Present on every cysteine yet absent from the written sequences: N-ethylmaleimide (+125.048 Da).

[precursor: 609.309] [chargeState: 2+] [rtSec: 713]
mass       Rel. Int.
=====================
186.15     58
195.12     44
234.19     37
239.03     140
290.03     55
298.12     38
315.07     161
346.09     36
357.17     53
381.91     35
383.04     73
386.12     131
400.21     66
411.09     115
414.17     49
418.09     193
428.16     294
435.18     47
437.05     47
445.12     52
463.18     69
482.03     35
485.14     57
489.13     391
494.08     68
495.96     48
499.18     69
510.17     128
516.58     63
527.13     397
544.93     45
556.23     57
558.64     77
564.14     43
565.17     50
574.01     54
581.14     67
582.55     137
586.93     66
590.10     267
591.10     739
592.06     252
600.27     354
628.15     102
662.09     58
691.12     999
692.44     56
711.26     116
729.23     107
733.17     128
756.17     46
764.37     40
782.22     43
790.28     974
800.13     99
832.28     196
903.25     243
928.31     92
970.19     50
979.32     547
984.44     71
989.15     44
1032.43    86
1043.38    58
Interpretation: ANEIVTTAQDR
Est. probability: 99%
Mods: none
Formula: C49H84N16O20
Calculated monoisotopic mass: 1216.6048 Da
Matched intensity: 58%
Cleavages seen: 9 of 10
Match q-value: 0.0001
Precursor neutral mass: 1216.603 Da
Residues whose order the peaks leave open: A1-N2
Fragment matches: 290.03: y2 | 315.07: b3 | 346.09: y6++ | 411.09: b4-NH3 | 418.09: y3 | 428.16: b4 | 489.13: y4 | 499.18: a5 | 510.17: b5-NH3 | 516.58: y9++ | 527.13: b5 | 590.10: y5 | 600.27: p-H2O++ | 628.15: b6 | 691.12: y6 | 711.26: b7-H2O | 729.23: b7 | 782.22: b8-H2O | 790.28: y7 | 800.13: b8 | 903.25: y8 | 928.31: b9 | 1032.43: y9 | 1043.38: b10

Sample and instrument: Proteolysis was carried out with trypsin. Spectra were recorded on Orbitrap Fusion Lumos using CID fragmentation. MS2 resolution: low (0.5 m/z tolerance).